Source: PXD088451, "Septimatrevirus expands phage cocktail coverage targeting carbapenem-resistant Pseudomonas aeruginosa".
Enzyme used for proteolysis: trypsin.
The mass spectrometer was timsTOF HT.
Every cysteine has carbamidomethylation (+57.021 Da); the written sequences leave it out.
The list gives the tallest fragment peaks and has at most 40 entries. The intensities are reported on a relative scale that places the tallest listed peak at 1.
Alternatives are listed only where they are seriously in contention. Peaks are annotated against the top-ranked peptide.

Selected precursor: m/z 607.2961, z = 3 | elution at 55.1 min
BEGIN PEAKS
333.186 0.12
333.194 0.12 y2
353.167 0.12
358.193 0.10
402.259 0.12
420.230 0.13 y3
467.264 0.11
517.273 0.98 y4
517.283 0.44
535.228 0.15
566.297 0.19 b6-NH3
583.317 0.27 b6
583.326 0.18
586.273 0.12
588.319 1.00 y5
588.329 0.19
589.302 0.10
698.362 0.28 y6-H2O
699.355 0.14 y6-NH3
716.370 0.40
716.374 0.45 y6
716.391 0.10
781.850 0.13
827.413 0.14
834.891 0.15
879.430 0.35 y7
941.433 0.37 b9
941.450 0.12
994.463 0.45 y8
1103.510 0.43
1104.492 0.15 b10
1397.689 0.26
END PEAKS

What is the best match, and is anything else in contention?
IQVGNADQDYQAPSWK
Posterior probability: 99%
Other possibilities: none found

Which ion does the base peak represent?
The peak at m/z 588.319 is y5: the last 5 residues (APSWK), charge 1+.

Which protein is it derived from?
Tail fiber protein (A0A6M4B7C7, Pseudomonas phage), residues 361 to 376.